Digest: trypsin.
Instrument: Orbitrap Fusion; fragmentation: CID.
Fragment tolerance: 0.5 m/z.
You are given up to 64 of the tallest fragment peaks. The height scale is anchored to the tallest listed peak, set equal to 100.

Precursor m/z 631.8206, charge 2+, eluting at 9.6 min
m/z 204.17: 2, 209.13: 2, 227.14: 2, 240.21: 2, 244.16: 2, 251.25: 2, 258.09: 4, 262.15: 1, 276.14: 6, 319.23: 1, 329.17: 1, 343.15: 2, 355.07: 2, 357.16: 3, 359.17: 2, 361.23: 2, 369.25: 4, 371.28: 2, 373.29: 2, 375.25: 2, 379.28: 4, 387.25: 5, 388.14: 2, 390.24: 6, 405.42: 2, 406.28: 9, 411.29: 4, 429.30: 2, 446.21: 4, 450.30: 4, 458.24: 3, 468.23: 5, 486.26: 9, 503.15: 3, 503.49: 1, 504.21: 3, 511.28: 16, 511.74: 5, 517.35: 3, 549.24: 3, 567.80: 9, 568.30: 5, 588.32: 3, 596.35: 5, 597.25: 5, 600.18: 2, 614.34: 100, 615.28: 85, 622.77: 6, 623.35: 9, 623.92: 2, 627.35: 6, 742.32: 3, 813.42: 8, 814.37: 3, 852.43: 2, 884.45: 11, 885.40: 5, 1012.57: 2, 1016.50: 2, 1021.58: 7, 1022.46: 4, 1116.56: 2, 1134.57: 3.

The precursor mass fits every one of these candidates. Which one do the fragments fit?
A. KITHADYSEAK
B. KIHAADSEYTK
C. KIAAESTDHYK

Candidate B: KIHAADSEYTK.

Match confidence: very high
Assigned peaks: 411.29 [y3], 627.35 [y5], 742.32 [y6], 813.42 [y7], 884.45 [y8], 1021.58 [y9], 511.28 [y9(2+)], 1134.57 [y10], 567.80 [y10(2+)], 379.28 [b3], 450.30 [b4], 852.43 [b8], 361.23 [b3-18], 814.37 [y7 M+1], 885.40 [y8 M+1], 1022.46 [y9 M+1]